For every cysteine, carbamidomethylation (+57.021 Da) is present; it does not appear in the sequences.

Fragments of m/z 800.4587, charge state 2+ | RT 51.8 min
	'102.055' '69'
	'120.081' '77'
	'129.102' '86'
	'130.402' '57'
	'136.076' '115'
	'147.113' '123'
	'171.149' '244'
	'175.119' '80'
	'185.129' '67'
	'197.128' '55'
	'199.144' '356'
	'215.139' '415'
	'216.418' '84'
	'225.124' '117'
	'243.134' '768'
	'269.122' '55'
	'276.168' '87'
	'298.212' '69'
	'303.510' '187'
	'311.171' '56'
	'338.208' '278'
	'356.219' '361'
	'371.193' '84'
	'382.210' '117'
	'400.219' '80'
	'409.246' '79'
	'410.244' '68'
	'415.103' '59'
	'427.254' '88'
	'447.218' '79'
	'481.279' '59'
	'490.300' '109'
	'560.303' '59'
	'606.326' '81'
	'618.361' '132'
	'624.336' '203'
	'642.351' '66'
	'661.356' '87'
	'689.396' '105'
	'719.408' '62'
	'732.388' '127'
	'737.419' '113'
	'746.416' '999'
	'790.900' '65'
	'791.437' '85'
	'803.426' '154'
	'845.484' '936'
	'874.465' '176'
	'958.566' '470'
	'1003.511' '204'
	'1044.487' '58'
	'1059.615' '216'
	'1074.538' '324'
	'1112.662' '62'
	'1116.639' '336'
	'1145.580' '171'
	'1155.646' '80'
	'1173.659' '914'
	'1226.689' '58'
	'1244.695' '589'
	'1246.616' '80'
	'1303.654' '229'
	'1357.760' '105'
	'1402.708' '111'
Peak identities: 746.416 is y7+, 845.484 is y8+, 1173.659 is y12+, 243.134 is b2+, 1244.695 is y13+, 958.566 is y9+, 215.139 is a2+, 356.219 is b3+, 1116.639 is y11+, 338.208 is b3-H2O+, 1059.615 is y10+, 624.336 is b7-H2O+, 618.361 is y5+, 225.124 is b2-H2O+, 737.419 is b8-H2O+, 490.300 is y4+, 689.396 is y6+, 427.254 is b4+, 276.168 is y2+, 1155.646 is y12-H2O+, 175.119 is y1+, 409.246 is b4-H2O+, 298.212 is internal-LLA, 102.055 is a1+, 185.129 is internal-LA, 642.351 is b7+, 1226.689 is y13-H2O+
Best candidate: ELLAGGTIVGAQTLTR
Match probability: 0.99
Alternative assignments: n/a
Elemental formula: C69H122N20O23
Calculated mass: 1598.8992 Da
Precursor error: +2.3 ppm
Matched intensity: 65%
Bonds covered: 13 of 15
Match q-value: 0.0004
From protein: Cytochrome b6 (KB449_11085, A0ABT6TG17)
Protein positions: 175-190
Precursor neutral mass: 1598.903 Da

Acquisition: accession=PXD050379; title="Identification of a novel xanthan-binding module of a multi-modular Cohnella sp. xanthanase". Biological source: Cohnella sp. Recorded for this sample: strain: 56 VKM B-36720; genome: JAZDQE000000000; material: culture supernatant (secretome); extract: in-gel tryptic digest. Digestion: trypsin. Spectra from Q Exactive HF, fragmentation method HCD.